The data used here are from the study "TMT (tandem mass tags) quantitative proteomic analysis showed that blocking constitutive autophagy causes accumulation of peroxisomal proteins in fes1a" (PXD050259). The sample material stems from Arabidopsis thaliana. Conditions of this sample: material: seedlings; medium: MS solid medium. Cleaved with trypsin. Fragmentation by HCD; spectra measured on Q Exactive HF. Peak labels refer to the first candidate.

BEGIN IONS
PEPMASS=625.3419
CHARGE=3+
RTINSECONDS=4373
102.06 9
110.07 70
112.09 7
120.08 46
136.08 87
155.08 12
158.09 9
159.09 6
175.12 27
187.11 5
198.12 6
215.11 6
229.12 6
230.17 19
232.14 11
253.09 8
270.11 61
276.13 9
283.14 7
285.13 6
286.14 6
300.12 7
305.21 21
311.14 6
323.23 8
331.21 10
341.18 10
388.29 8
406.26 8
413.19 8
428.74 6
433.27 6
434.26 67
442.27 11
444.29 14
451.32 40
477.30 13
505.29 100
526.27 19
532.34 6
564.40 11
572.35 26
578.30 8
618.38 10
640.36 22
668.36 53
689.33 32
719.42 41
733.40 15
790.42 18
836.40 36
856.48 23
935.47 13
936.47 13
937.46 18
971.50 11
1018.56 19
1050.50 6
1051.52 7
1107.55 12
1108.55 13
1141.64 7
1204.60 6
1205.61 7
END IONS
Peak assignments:
175.12: y1 +R
232.14: y2 +G
331.21: y3 +V
444.29: y4 +I
572.35: y5 +Q
719.42: y6 +F
856.48: y7 +H
428.74: y7^2+
971.50: y8 +D
434.26: b1 +[+304.2071]-E
505.29: b2 +A
618.38: b3 +L
733.40: b4 +D
790.42: b5 +G
578.30: b8^2+ +LDH
158.09: y1-NH3
215.11: y2-NH3
406.26: a1
477.30: a2
229.12: LD internal
253.09: DH internal
276.13: FQ internal
285.13: HF internal
286.14: LDG internal
413.19: HFQ internal
526.27: HFQI internal
102.06: E immonium
110.07: H immonium
112.09: R-NH3 immonium
120.08: F immonium
305.21: intact tag
What it could be:
1. [+304.2071]-EALDGLDHFQIVGR (near certain)
Modified residues: a TMTpro tag on the N-terminus | Elemental formula: C77[13C]7H133N21[15N]2O25 | Error: +1.1 ppm | Backbone bonds with an ion: 13 of 13 | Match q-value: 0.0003 | Order not shown by the fragments: none